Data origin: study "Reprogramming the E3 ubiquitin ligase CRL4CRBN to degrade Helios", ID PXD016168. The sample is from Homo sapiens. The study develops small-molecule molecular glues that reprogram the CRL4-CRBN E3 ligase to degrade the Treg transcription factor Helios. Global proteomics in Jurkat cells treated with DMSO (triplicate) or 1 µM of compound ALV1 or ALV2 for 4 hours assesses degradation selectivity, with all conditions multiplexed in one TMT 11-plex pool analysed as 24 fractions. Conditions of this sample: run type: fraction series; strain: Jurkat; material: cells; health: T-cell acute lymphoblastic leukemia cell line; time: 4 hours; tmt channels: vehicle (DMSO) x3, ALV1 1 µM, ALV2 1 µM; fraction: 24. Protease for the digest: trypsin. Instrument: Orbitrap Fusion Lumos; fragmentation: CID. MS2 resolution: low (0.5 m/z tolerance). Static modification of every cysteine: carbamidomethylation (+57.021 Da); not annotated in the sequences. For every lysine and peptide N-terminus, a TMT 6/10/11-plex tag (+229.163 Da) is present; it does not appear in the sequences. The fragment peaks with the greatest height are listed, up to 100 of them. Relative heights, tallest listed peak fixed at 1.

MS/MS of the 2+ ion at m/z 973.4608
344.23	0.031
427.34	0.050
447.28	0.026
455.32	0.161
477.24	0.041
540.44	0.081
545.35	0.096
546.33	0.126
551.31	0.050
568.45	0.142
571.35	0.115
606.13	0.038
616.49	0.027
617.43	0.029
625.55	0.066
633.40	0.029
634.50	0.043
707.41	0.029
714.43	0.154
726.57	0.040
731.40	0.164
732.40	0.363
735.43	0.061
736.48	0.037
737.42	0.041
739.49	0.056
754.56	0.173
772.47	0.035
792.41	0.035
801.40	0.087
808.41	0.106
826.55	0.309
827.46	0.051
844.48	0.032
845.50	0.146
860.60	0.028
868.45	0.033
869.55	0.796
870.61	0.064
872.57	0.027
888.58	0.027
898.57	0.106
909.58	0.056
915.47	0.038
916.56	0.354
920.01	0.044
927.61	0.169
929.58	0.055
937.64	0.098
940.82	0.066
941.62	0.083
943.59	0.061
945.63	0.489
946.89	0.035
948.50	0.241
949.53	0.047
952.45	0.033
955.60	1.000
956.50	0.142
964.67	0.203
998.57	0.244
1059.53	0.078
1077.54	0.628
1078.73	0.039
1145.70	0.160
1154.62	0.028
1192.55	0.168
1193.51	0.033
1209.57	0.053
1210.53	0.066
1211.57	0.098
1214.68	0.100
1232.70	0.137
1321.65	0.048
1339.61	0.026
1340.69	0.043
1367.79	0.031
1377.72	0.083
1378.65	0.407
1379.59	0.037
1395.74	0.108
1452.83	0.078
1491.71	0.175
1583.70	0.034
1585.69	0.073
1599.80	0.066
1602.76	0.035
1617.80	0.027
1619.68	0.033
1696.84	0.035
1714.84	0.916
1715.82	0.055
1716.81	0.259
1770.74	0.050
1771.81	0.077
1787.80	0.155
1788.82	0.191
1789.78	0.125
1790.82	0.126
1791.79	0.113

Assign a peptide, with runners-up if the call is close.
PQLGEDEFSYGFDGR
Assignment confidence: 99%

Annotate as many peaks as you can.
a2 = 427.34 | b2 = 455.32 | y4-NH3 = 477.24 | a3 = 540.44 | y5 = 551.31 | b3 = 568.45 | b4 = 625.55 | y6 = 714.43 | a5 = 726.57 | b5 = 754.56 | y7 = 801.40 | b6 = 869.55 | b6 iso1 = 870.61 | y8 = 948.50 | y8 iso1 = 949.53 | precursor-H2O++ = 964.67 | b7 = 998.57 | y9-H2O = 1059.53 | y9 = 1077.54 | y9 iso1 = 1078.73 | b8 = 1145.70 | y10 = 1192.55 | y10 iso1 = 1193.51 | b9-H2O = 1214.68 | b9 = 1232.70 | y11 = 1321.65 | a10 = 1367.79 | b10-H2O = 1377.72 | y12 = 1378.65 | y12 iso1 = 1379.59 | b10 = 1395.74 | b11 = 1452.83 | y13 = 1491.71 | b12 = 1599.80 | y14-NH3 = 1602.76 | y14 = 1619.68 | b13-H2O = 1696.84 | b13 = 1714.84 | b13 iso1 = 1715.82 | b14 = 1771.81

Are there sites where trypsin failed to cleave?
No missed sites.

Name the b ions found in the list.
b2, b3, b4, b5, b6, b7, b8, b9, b10, b11, b12, b13 and b14.

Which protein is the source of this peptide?
Heterogeneous nuclear ribonucleoprotein U-like protein 2 (HNRNPUL2, Q1KMD3), residues 325 to 339.

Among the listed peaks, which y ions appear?
y5, y6, y7, y8, y9, y10, y11, y12, y13 and y14.